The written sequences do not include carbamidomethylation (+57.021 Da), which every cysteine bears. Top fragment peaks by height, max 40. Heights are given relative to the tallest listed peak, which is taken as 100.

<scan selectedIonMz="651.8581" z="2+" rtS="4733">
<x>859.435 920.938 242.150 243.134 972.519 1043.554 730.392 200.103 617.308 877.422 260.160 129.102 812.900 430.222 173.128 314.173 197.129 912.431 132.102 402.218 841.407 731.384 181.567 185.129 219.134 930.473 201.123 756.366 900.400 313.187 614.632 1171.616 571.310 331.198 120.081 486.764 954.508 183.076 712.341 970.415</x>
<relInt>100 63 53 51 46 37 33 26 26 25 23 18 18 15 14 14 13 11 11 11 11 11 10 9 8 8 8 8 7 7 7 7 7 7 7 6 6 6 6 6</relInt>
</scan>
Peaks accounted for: 132.102 y1, 260.160 y2, 331.198 y3, 402.218 b3, 617.308 b5, 730.392 b6, 859.435 b7, 430.222 b7^2, 972.519 b8, 486.764 b8^2, 1043.554 b9, 1171.616 b10, 242.150 y2-H2O, 243.134 y2-NH3, 313.187 y3-H2O, 314.173 y3-NH3, 954.508 b8-H2O, 173.128 IS-CO internal, 185.129 LA internal, 200.103 AQ internal, 201.123 IS internal
Interpretation: KCISQLELAQL [99%]
Modified residues: only the fixed ones; Formula: C56H99N15O18S; Intensity explained: 67%; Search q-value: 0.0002; Precursor neutral mass: 1301.702 Da; Order taken from the database: K1-I3, S4-Q5

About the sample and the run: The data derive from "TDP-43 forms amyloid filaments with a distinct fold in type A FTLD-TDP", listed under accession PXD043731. The sample comes from Homo sapiens. Proteolysis was carried out with chymotrypsin. Fragmentation by HCD; spectra measured on Orbitrap Eclipse.